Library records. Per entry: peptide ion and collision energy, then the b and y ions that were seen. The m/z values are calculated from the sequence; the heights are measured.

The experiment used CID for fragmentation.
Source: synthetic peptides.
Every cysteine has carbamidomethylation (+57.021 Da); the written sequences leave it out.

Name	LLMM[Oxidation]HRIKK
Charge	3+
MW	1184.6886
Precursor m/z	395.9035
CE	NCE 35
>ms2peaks
147.113/4 "y1+"
227.175/20 "b2+"
272.700/3 "y4++"
341.230/4 "y5++"
358.216/4 "b3+"
388.292/1 "y3+"
456.251/2 "b7++"
480.268/100 "y7++"
505.251/6 "b4+"
520.299/28 "b8++"
536.810/69 "y8++"
END

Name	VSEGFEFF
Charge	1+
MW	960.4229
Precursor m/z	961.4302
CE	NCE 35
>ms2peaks
313.155/2 "y2+"
316.150/4 "b3+"
373.172/2 "b4+"
442.197/5 "y3+"
520.240/10 "b5+"
589.266/3 "y4+"
646.287/5 "y5+"
649.283/37 "b6+"
775.330/19 "y6+"
796.351/100 "b7+"
862.362/6 "y7+"
END

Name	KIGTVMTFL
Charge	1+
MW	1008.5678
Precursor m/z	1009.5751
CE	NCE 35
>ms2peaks
380.218/1 "y3+"
400.255/2 "b4+"
499.324/9 "b5+"
511.258/1 "y4+"
630.364/20 "b6+"
731.412/29 "b7+"
768.396/2 "y7+"
878.480/100 "b8+"
881.480/7 "y8+"
END

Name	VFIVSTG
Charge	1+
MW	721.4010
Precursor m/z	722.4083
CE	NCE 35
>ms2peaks
247.144/15 "b2+"
264.119/1 "y3+"
360.228/55 "b3+"
363.187/14 "y4+"
459.297/100 "b4+"
476.271/14 "y5+"
546.329/45 "b5+"
623.340/4 "y6+"
647.376/87 "b6+"
END

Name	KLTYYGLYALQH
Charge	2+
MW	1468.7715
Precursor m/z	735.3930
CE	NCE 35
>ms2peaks
242.186/7 "b2+"
284.135/5 "y2+"
343.234/9 "b3+"
397.219/10 "y3+"
468.257/17 "y4+"
482.748/2 "y8++"
501.768/2 "b8++"
506.297/14 "b4+"
537.287/5 "b9++"
564.280/4 "y9++"
593.829/4 "b10++"
614.803/2 "y10++"
631.320/34 "y5+"
657.858/2 "b11++"
669.361/27 "b5+"
671.346/9 "y11++"
726.382/100 "b6+"
744.404/7 "y6+"
801.425/60 "y7+"
839.466/32 "b7+"
964.489/46 "y8+"
1002.529/27 "b8+"
1073.567/33 "b9+"
1127.552/26 "y9+"
1186.651/49 "b10+"
1228.600/52 "y10+"
1314.709/88 "b11+"
1341.684/25 "y11+"
END

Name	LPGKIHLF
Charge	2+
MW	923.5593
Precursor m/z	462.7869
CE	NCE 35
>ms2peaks
166.086/7 "y1+"
211.144/4 "b2+"
279.170/7 "y2+"
323.705/15 "b6++"
357.719/5 "y6++"
380.247/31 "b7++"
396.261/2 "b4+"
406.245/100 "y7++"
416.229/5 "y3+"
509.345/2 "b5+"
529.313/3 "y4+"
646.404/11 "b6+"
714.430/14 "y6+"
759.488/7 "b7+"
811.482/7 "y7+"
END

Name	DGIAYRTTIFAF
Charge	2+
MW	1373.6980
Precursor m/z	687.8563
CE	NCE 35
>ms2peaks
237.123/8 "y2+"
286.140/5 "b3+"
357.177/4 "b4+"
384.192/23 "y3+"
428.240/2 "y7++"
496.264/3 "b9++"
497.276/8 "y4+"
509.771/2 "y8++"
520.240/6 "b5+"
545.290/1 "y9++"
569.798/13 "b10++"
598.324/7 "y5+"
601.832/4 "y10++"
605.317/100 "b11++"
630.343/5 "y11++"
676.341/4 "b6+"
777.389/5 "b7+"
855.472/4 "y7+"
878.437/14 "b8+"
991.521/76 "b9+"
1018.536/9 "y8+"
1089.573/17 "y9+"
1138.589/28 "b10+"
1209.626/10 "b11+"
END

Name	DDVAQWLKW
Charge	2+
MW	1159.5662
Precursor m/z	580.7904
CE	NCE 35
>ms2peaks
205.097/46 "y1+"
231.061/4 "b2+"
330.130/18 "b3+"
333.192/53 "y2+"
380.711/3 "y5++"
401.167/12 "b4+"
416.229/1 "y6++"
446.276/14 "y3+"
465.763/7 "y7++"
478.745/9 "b8++"
523.277/3 "y8++"
529.225/16 "b5+"
632.355/26 "y4+"
715.305/18 "b6+"
760.414/18 "y5+"
828.389/100 "b7+"
831.451/27 "y6+"
930.520/5 "y7+"
956.484/80 "b8+"
END

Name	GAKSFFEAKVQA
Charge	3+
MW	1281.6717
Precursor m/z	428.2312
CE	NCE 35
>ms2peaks
129.066/6 "b2+"
257.161/3 "b3+"
258.661/3 "y5++"
317.182/3 "y3+"
319.668/38 "b6++"
323.182/9 "y6++"
344.193/2 "b4+"
384.190/78 "b7++"
396.716/15 "y7++"
419.708/13 "b8++"
445.277/12 "y4+"
470.250/2 "y8++"
483.756/5 "b9++"
491.261/10 "b5+"
513.766/7 "y9++"
516.314/57 "y5+"
533.290/10 "b10++"
577.814/26 "y10++"
597.319/100 "b11++"
613.332/7 "y11++"
638.330/18 "b6+"
645.357/27 "y6+"
767.372/3 "b7+"
838.409/1 "b8+"
END

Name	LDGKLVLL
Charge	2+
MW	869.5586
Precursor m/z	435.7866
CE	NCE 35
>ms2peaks
132.102/20 "y1+"
229.118/37 "b2+"
245.186/33 "y2+"
286.140/2 "b3+"
313.697/2 "b6++"
344.254/3 "y3+"
370.239/28 "b7++"
379.245/4 "y7++"
414.235/13 "b4+"
457.338/2 "y4+"
527.319/6 "b5+"
585.433/2 "y5+"
626.387/49 "b6+"
642.455/93 "y6+"
739.471/100 "b7+"
757.482/28 "y7+"
END

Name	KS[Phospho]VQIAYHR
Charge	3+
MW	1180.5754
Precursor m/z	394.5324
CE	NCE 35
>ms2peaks
156.593/5 "y2++"
175.119/6 "y1+"
238.124/15 "y3++"
262.117/3 "b4++"
273.643/19 "y4++"
296.101/6 "b2+"
312.178/23 "y2+"
318.659/5 "b5++"
330.185/8 "y5++"
354.178/8 "b6++"
443.748/7 "y7++"
475.241/100 "y3+"
504.239/4 "b8++"
523.228/24 "b4+"
527.247/4 "y8++"
546.278/44 "y4+"
636.312/20 "b5+"
659.362/6 "y5+"
707.349/4 "b6+"
END

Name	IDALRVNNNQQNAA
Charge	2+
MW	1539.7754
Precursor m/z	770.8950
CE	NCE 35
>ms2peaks
275.135/2 "y3+"
403.194/4 "y4+"
531.252/3 "y5+"
569.341/2 "b5+"
569.802/3 "b10++"
633.831/7 "b11++"
645.295/4 "y6+"
656.839/5 "y12++"
668.409/21 "b6+"
690.853/31 "b12++"
714.353/2 "y13++"
726.371/100 "b13++"
759.338/2 "y7+"
782.452/4 "b7+"
873.381/9 "y8+"
896.495/8 "b8+"
1010.538/10 "b9+"
1138.596/17 "b10+"
1266.655/11 "b11+"
END